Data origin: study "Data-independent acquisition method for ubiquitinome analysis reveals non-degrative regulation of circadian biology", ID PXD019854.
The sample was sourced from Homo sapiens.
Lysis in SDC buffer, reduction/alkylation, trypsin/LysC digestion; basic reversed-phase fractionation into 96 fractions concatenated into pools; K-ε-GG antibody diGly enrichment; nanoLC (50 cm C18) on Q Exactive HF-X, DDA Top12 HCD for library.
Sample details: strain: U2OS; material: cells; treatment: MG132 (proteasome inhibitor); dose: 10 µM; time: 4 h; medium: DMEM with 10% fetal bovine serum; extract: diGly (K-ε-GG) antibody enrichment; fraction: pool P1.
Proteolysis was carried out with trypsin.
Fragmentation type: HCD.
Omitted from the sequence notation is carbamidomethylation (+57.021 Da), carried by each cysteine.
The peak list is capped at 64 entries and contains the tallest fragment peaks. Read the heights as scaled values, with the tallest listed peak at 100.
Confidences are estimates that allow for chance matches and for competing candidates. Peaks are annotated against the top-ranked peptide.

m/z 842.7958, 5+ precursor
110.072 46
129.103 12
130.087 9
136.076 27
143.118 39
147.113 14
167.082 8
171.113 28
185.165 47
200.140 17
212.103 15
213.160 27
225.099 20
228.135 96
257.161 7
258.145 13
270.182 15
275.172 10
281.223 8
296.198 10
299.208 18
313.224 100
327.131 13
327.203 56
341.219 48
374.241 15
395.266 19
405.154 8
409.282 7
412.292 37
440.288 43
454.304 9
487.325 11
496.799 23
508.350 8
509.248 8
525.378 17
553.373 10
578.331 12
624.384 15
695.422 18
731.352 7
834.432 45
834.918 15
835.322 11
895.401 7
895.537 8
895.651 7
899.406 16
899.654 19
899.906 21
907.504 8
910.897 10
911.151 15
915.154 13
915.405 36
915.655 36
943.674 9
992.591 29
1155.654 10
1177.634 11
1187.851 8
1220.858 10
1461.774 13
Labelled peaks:
147.113,y1 +K
275.172,y2 +Q
374.241,y3 +V
487.325,y4 +L
624.384,y5 +H
695.422,y6 +A
895.537,y8 +SI
992.591,y9 +P
496.799,y9++
1155.654,y10 +Y
578.331,y10++
171.113,b2 +LG
228.135,b3 +G
341.219,b4 +I
440.288,b5 +V
553.373,b6 +L
129.103,y1-H2O
130.087,y1-NH3
257.161,y2-H2O
258.145,y2-NH3
143.118,a2
200.140,a3
313.224,a4
412.292,a5
525.378,a6
185.165,internal IV-CO
212.103,internal PN
213.160,internal IV
225.099,internal SH
270.182,internal GIV
327.131,internal PND
327.203,internal GGIV
110.072,imm(H)
136.076,imm(Y)
Match: LGGIVLPNDGQCHLENNM(ox)YTM(ox)SHYYDYPSIAHLVQK [90%]
Modifications: oxidation on M18 and oxidation on M21 | Formula: C185H277N49O58S3 | Precursor error: +0.8 ppm | Explained intensity: 68% | Bonds covered: 14 of 35 | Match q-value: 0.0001 | Taxon: Homo sapiens | Observed mass: 4208.943 Da